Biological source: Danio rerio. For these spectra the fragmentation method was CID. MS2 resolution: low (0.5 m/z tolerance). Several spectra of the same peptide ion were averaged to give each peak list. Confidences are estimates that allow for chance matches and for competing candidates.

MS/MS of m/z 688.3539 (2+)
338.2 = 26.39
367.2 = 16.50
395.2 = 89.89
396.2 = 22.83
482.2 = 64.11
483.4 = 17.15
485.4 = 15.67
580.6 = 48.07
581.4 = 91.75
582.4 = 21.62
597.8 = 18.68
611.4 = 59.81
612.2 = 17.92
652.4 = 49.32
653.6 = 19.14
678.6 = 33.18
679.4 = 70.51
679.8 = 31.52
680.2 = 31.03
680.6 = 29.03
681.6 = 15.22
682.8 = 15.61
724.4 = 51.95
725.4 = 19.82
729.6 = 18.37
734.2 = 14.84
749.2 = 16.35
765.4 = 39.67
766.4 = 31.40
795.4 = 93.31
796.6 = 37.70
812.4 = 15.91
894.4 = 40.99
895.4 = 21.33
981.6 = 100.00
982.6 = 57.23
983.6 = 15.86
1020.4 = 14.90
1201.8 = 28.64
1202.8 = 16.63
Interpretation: Q[Gln->pyro-Glu]AVIWALESGYR, 0.99
Modifications: cyclisation to pyroglutamate on Q1
Calculated mass: 1374.6932 Da
Order taken from the database: Q1-A2, V3-I4, S9-G10
Explained peaks:
m/z 338.2: y2
m/z 367.2: a4
m/z 395.2: y3 or b4
m/z 482.2: y4
m/z 483.4: y4 13C
m/z 581.4: b5
m/z 582.4: b5 13C
m/z 597.8: y10^2
m/z 611.4: y5
m/z 652.4: b6
m/z 653.6: b6 13C
m/z 679.4: precursor-H2O^2
m/z 724.4: y6
m/z 725.4: y6 13C
m/z 765.4: b7
m/z 795.4: y7
m/z 796.6: y7 13C
m/z 894.4: b8
m/z 895.4: b8 13C
m/z 981.6: y8
m/z 982.6: y8 13C
m/z 1020.4: b10-H2O
m/z 1201.8: b11
m/z 1202.8: b11 13C